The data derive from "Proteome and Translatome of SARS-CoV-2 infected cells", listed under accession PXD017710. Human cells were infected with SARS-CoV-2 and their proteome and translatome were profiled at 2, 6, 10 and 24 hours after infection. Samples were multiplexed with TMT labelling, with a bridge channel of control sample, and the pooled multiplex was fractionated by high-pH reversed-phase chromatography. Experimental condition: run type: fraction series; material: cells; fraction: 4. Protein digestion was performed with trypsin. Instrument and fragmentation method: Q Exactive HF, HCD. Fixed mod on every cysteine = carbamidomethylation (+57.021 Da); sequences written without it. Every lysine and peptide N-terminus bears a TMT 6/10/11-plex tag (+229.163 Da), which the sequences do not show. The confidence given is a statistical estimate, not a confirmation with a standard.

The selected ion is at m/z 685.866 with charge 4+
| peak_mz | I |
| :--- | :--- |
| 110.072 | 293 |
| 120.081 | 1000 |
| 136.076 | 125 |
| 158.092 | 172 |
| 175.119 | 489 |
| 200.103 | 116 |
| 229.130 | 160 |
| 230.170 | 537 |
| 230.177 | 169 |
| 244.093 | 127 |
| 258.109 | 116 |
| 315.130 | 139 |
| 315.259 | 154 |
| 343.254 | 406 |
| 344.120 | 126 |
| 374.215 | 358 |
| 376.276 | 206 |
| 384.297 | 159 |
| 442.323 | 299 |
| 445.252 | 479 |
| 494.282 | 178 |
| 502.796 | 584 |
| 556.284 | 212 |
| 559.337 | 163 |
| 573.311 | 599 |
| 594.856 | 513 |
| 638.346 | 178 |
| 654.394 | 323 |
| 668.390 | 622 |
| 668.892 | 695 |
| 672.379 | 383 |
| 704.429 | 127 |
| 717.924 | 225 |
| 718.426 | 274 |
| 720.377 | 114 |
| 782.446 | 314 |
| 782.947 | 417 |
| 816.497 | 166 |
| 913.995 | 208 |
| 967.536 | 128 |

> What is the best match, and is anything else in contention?
* LVPGRHDIAFVEFDNEVQAGAAR, probability 0.99

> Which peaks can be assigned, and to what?
120.081 -> immonium F; 668.892 -> b10²⁺ M+1; 668.390 -> b10²⁺; 573.311 -> y6; 502.796 -> b7²⁺; 230.170 -> tag ion; 594.856 -> b9²⁺; 175.119 -> y1; 445.252 -> y5; 782.947 -> b12²⁺ M+1; 343.254 -> b1; 672.379 -> y7; 374.215 -> y4; 782.446 -> b12²⁺; 442.323 -> b2; 110.072 -> immonium H; 718.426 -> b11²⁺ M+1; 717.924 -> b11²⁺; 556.284 -> y6-NH3; 494.282 -> b7-NH3²⁺; 158.092 -> y1-NH3; 559.337 -> b8²⁺; 229.130 -> y2-NH3; 315.259 -> a1; 244.093 -> internal-NE; 200.103 -> internal-QA

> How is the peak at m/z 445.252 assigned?
The peak at m/z 445.252 belongs to y5, i.e. the last 5 residues (AGAAR), charge 1+.

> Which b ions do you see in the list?
b1, b2, b7, b8, b9, b10, b11 and b12.

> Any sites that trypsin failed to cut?
Missed cleavages: 1; C-terminal to R5.

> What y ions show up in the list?
y1, y4, y5, y6 and y7.